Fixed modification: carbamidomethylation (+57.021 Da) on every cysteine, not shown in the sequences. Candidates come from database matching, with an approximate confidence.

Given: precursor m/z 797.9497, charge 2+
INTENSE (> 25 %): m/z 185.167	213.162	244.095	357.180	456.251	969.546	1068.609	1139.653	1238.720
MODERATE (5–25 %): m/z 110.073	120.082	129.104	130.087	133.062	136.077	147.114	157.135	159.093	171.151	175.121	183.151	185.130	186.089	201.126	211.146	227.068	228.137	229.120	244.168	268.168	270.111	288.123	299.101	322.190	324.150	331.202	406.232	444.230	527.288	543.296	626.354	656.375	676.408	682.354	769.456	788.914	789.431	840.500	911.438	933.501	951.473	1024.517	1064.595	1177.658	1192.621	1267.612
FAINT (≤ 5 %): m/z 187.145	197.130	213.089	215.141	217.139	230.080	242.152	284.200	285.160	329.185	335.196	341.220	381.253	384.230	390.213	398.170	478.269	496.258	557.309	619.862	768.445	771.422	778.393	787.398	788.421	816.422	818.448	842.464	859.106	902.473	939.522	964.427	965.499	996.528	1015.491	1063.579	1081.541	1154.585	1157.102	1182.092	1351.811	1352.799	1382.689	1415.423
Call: DQLVAVEALIHASTK (0.99)
Modified residues: none | Elemental formula: C70H119N19O23 | Precursor error: +7.7 ppm | Bond coverage: 12 of 14 | Source protein: Protein unc-45 homolog B (UNC45B, Q8IWX7) | Residues: 437-451 | Measured neutral mass: 1593.885 Da
Fragment annotation: 357.180 b3, 244.095 b2, 1139.653 y11, 969.546 y9, 1068.609 y10, 185.167 internal-LV-28, 213.162 internal-LV, 456.251 b4, 1238.720 y12, 527.288 b5, 157.135 internal-AL-28, 129.104 y1-18, 543.296 y5, 840.500 y8, 147.114 y1, 185.130 internal-AL, 322.190 internal-IHA, 406.232 y4, 656.375 y6, 769.456 y7, 626.354 b6, 229.120 internal-VE, 201.126 internal-VE-28, 110.073 imm. H, 789.431 prec-17^2, 130.087 y1-17, 676.408 y13^2, 227.068 b2-17, 619.862 y12^2, 939.522 b9, 1351.811 y13, 242.152 internal-QL, 329.185 a3, 335.196 y3, 341.220 internal-QLV, 284.200 internal-LVA

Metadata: Sample: Homo sapiens. For these spectra the fragmentation method was HCD.